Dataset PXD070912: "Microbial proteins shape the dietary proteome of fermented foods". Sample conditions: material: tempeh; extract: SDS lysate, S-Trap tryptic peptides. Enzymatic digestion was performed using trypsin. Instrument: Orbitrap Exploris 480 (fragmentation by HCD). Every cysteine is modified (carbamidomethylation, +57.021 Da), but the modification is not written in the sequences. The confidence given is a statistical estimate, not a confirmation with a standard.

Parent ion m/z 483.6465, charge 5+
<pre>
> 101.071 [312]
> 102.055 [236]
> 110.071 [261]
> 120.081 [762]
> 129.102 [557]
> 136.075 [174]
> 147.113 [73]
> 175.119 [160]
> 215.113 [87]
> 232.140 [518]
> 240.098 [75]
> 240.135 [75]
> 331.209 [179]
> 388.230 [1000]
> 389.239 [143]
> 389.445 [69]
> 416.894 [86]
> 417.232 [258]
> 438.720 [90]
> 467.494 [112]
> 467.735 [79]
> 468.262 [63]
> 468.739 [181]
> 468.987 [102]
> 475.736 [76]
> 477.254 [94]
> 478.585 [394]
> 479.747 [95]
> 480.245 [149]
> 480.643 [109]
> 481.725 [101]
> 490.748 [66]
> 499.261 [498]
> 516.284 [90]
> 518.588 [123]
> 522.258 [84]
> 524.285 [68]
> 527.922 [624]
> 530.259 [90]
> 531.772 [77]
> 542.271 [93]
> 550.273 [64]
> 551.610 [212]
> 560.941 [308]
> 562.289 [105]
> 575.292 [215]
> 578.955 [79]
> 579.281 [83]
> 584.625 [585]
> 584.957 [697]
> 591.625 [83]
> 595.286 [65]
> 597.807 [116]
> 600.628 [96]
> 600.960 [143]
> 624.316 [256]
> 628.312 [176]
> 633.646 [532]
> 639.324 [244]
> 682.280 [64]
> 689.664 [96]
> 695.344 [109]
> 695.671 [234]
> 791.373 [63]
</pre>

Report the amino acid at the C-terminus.
Arginine [R].

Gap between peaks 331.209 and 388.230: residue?
The difference is 57.021, which corresponds to glycine (G), residue mass 57.021.

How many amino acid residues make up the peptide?
The peptide has 20 residues.

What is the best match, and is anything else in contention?
1. RNENYREPEKQHVAFQGVGR (confidence 99%)

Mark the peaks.
imm Q 101.071, imm E 102.055, imm H 110.071, imm F 120.081, imm Y 136.075, y1 175.119, y2-NH3 215.113, y2 232.140, y3 331.209, y4 388.230, y8 2+ 417.232, y9-NH3 2+ 477.254, p-NH3 5+ 480.245, b7 2+ 481.725, y5-NH3 499.261, y5 516.284, b12 3+ 527.922, b8 2+ 530.259, b13 3+ 560.941, b14 3+ 584.625, b14 3+ iso1 584.957, b15 3+ 633.646, b17 3+ 695.344, b12 2+ 791.373

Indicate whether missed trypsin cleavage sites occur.
Count: 3. Location: after R1, R6 and K10.

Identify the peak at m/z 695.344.
It is b17 3+ at m/z 695.344: the first 17 residues (RNENYREPEKQHVAFQG), charge 3+.